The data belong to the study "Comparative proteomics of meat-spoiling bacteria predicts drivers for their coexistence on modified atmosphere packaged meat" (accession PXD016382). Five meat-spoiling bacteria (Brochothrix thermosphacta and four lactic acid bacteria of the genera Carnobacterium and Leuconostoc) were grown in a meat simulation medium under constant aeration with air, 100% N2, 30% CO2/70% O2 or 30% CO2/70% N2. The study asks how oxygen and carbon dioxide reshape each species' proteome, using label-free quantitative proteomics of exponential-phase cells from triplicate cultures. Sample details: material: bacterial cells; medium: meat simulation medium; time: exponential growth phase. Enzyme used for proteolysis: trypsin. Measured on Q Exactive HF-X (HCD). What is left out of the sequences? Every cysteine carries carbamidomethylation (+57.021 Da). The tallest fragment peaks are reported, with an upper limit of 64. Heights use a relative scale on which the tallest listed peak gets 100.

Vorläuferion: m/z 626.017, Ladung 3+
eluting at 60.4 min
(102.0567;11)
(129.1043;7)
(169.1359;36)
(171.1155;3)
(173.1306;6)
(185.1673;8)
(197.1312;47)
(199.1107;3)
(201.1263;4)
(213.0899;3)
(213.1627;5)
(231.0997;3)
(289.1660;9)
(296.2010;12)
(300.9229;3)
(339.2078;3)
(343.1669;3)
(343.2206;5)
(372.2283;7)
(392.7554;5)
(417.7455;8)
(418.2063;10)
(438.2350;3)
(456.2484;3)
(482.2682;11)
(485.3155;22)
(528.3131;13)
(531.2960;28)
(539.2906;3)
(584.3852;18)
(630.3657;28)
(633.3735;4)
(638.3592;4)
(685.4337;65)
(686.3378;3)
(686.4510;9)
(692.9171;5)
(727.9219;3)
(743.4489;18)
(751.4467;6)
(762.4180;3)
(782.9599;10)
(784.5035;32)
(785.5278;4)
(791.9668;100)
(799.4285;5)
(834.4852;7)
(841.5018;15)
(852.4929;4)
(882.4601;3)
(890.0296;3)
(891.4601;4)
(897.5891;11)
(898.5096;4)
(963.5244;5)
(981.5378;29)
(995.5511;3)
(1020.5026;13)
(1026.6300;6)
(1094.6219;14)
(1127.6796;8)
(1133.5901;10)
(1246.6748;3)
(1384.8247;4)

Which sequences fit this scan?
- KYDLLEEELLVIENR [high, 99%]

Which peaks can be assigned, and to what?
m/z 102.06: immonium E
m/z 289.17: y_2
m/z 372.23: y_6²⁺
m/z 418.21: y_3
m/z 531.30: y_4
m/z 630.37: y_5
m/z 633.37: b_5
m/z 743.45: y_6
m/z 762.42: b_6
m/z 891.46: b_7
m/z 1020.50: b_8
m/z 1133.59: b_9
m/z 1246.67: b_10

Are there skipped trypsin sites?
Uncut after K1; total 1.